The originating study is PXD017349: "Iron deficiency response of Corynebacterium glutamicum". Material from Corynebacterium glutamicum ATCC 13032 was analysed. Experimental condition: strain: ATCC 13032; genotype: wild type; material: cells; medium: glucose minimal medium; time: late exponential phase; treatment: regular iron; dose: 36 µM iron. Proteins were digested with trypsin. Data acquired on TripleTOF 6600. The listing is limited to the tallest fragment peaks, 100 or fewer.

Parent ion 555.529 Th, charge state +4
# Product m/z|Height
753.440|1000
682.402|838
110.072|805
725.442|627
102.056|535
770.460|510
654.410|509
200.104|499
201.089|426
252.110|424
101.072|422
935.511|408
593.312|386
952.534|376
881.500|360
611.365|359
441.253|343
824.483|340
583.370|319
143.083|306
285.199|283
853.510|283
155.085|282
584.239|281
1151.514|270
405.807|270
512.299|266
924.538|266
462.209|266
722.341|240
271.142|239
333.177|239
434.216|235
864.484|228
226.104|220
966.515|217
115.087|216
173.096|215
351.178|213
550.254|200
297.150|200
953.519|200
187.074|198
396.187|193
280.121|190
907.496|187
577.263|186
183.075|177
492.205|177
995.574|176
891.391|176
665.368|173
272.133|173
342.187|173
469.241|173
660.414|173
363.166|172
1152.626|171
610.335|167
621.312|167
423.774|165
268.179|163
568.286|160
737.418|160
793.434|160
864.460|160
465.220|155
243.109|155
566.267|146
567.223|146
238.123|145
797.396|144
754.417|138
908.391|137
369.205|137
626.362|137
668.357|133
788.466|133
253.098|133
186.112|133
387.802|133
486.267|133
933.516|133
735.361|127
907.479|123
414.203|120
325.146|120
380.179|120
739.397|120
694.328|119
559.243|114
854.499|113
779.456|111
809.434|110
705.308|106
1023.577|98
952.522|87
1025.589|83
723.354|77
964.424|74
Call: KRPGTAAAQAAEAAQNVHNQEG, strong
Elemental formula: C90H147N33O33 | Bonds covered: 8 of 21 | From protein: Bifunctional protein GlmU (glmU, Q8NRU8) | Residues: 464-485 | Protein's organism: Corynebacterium glutamicum
Peak identities: imm Q = 101.072, imm E = 102.056, imm H = 110.072, y2-H2O = 187.074, b2-NH3 = 268.179, int(AAQ) = 271.142, int(NVH) = 351.178, b9 2+ = 441.253, int(NVHN) = 465.220, int(PGTAAA) = 469.241, y5-NH3 = 567.223, a6 = 583.370, y5 = 584.239, b6 = 611.365, a7 = 654.410, b7-NH3 = 665.368, b7 = 682.402, a8 = 725.442, b8 = 753.440, b17-H2O 2+ = 809.434, b9 = 881.500, y8-NH3 = 908.391, a10 = 924.538, b10-NH3 = 935.511, b10 = 952.534, a11 = 995.574, b11 = 1023.577, b12 = 1152.626